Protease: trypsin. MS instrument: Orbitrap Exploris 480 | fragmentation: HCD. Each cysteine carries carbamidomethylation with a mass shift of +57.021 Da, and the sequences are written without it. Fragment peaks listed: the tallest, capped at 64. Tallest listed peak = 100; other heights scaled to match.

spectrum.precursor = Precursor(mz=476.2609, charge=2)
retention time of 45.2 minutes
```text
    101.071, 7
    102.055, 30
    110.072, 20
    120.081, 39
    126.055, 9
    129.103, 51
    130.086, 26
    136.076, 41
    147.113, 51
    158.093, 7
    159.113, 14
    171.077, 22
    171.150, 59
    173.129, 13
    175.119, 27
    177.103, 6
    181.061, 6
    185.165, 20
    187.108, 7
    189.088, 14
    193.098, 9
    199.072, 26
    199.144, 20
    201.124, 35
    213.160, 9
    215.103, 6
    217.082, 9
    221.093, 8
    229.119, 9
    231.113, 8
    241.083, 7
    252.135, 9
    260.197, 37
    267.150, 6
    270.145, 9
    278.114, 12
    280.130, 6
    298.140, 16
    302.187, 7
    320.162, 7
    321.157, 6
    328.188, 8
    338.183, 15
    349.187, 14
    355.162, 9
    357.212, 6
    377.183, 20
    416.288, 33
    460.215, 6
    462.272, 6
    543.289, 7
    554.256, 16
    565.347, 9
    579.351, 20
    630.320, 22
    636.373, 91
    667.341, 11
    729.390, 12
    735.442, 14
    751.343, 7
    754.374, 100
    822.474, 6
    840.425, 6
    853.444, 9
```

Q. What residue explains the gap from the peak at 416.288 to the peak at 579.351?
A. The gap comes to 163.063. The residue that fits is tyrosine (Y), residue mass 163.063.

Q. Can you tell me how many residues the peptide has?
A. A total of 9 residues.

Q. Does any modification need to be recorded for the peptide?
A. No, none.

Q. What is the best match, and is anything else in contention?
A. ESVGYGVIK
Match probability: 99%
Close rivals: none found

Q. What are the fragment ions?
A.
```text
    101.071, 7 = none
    102.055, 30 = a1
    110.072, 20 = none
    120.081, 39 = none
    126.055, 9 = none
    129.103, 51 = y1-H2O
    130.086, 26 = y1-NH3
    136.076, 41 = immonium Y
    147.113, 51 = y1
    158.093, 7 = none
    159.113, 14 = none
    171.077, 22 = none
    171.150, 59 = none
    173.129, 13 = none
    175.119, 27 = none
    177.103, 6 = none
    181.061, 6 = none
    185.165, 20 = none
    187.108, 7 = none
    189.088, 14 = a2
    193.098, 9 = none
    199.072, 26 = b2-H2O
    199.144, 20 = none
    201.124, 35 = none
    213.160, 9 = none
    215.103, 6 = none
    217.082, 9 = b2
    221.093, 8 = none
    229.119, 9 = none
    231.113, 8 = none
    241.083, 7 = none
    252.135, 9 = none
    260.197, 37 = y2
    267.150, 6 = none
    270.145, 9 = none
    278.114, 12 = internal GYG
    280.130, 6 = none
    298.140, 16 = b3-H2O
    302.187, 7 = none
    320.162, 7 = internal VGY
    321.157, 6 = none
    328.188, 8 = none
    338.183, 15 = none
    349.187, 14 = none
    355.162, 9 = b4-H2O
    357.212, 6 = none
    377.183, 20 = internal VGYG
    416.288, 33 = y4
    460.215, 6 = none
    462.272, 6 = none
    543.289, 7 = none
    554.256, 16 = none
    565.347, 9 = none
    579.351, 20 = y5
    630.320, 22 = none
    636.373, 91 = y6
    667.341, 11 = none
    729.390, 12 = none
    735.442, 14 = y7
    751.343, 7 = none
    754.374, 100 = none
    822.474, 6 = y8
    840.425, 6 = none
    853.444, 9 = none
```
Likely co-fragmented peptide: LVDIEQVSSTHAK (3+), giving 213.160 -> b2 | 328.188 -> b3 | 543.289 -> y5 | 630.320 -> y6 | 729.390 -> y7